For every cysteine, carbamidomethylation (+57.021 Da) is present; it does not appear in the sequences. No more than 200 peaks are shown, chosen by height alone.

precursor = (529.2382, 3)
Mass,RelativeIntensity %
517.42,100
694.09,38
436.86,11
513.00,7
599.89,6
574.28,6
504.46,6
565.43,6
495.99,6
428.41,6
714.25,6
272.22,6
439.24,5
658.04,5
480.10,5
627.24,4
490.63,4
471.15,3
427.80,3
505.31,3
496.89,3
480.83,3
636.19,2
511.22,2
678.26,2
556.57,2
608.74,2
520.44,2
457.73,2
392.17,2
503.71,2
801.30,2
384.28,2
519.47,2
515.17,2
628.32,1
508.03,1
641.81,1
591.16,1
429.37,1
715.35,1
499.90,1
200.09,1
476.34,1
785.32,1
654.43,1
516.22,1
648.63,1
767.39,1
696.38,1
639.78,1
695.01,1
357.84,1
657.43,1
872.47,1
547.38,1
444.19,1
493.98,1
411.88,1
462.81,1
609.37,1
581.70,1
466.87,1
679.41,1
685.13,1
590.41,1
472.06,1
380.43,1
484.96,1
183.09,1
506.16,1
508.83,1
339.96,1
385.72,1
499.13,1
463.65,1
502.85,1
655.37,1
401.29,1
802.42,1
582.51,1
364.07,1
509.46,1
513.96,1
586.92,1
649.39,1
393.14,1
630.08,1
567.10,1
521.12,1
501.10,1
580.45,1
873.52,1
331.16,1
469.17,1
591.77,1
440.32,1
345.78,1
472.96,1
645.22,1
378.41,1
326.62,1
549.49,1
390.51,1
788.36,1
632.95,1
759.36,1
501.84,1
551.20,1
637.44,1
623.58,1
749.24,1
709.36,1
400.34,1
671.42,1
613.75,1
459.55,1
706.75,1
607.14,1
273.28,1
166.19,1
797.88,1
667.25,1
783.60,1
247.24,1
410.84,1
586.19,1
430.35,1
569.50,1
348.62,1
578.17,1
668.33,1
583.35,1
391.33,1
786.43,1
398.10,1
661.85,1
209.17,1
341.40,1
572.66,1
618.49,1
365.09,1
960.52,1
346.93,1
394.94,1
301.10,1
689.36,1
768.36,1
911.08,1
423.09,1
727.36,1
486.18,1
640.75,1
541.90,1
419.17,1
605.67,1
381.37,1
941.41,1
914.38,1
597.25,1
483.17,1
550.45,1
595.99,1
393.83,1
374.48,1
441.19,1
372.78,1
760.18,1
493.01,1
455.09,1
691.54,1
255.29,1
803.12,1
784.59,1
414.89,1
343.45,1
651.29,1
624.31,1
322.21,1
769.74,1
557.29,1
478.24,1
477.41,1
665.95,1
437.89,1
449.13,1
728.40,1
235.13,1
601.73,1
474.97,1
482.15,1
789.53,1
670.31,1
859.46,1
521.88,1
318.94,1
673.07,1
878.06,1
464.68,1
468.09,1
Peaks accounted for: 272.22 -> y2 +PR, 439.24 -> y3 +S(+79.97), 627.24 -> y5 +TS, 714.25 -> y6 +S, 436.86 -> b9^2, 574.28 -> b12^2 +STS, 427.80 -> b9-18^2, 565.43 -> b12-18^2, 440.32 -> y3 M+1, 628.32 -> y5 M+1, 715.35 -> y6 M+1
Peptide call: HALSTGSFASTSS(+79.97)PR [very high]
Mods: phosphorylation on S13
Elemental formula: C63H101N20O26P
Calculated monoisotopic mass: 1584.6934 Da
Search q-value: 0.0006
Residues the ladder does not order: H1-A9, T11-S12, P14-R15

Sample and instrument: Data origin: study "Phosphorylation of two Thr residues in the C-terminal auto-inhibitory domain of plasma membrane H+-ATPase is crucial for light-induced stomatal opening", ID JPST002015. Organism of origin: Arabidopsis thaliana. Sample details: material: guard cell protoplasts; extract: phosphopeptides (HAMMOC enrichment). The protein sample was treated with trypsin for digestion. Mass spectrometer: LTQ Orbitrap. Fragment tolerance: 0.5 m/z.